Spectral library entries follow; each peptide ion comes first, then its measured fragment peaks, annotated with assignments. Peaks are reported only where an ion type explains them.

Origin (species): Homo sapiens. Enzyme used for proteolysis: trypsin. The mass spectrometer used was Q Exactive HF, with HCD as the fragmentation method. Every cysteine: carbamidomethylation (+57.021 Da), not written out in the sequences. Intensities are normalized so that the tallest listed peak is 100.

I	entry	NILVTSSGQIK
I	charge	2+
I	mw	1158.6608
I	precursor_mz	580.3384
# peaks
129.102|11% y1-H2O
130.086|10% y1-NH3
147.113|10% y1
183.113|11% int. VT-H2O
185.165|17% int. LV-CO
199.180|6% int. IL-CO
200.139|100% a2
201.123|5% int. VT
213.160|7% int. LV
227.176|4% int. IL
228.134|44% b2
260.196|5% y2
273.119|3% int. SGQ
341.218|20% b3
360.152|4% int. SSGQ
445.278|5% y4
532.310|8% y5
619.340|14% y6
720.388|40% y7
801.438|3% y8-H2O
819.457|29% y8
932.541|40% y9
END
Confidence: confident, 99%

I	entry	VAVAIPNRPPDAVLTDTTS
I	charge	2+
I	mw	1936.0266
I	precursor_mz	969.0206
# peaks
143.118|11% a2
171.113|30% b2
189.087|6% y2-H2O
217.082|7% int. TD
242.150|19% int. AVA
270.181|40% b3
284.197|12% int. VAI
300.118|10% int. TDT-H2O
313.222|9% a4
318.129|9% int. TDT
341.218|73% b4
355.233|38% int. AVAI
368.203|8% int. PNR
426.308|10% a5
454.302|16% b5
677.335|17% int. PNRPPD
821.504|8% b8
1116.556|5% y11
1130.628|10% b11
1201.670|8% b12
1300.740|19% b13
1385.824|8% a14
1413.828|13% b14
1465.740|7% y14-H2O
1466.728|10% y14-NH3
1483.741|100% y14
1514.857|6% b15
1629.903|9% b16
END
Confidence: confident, 99%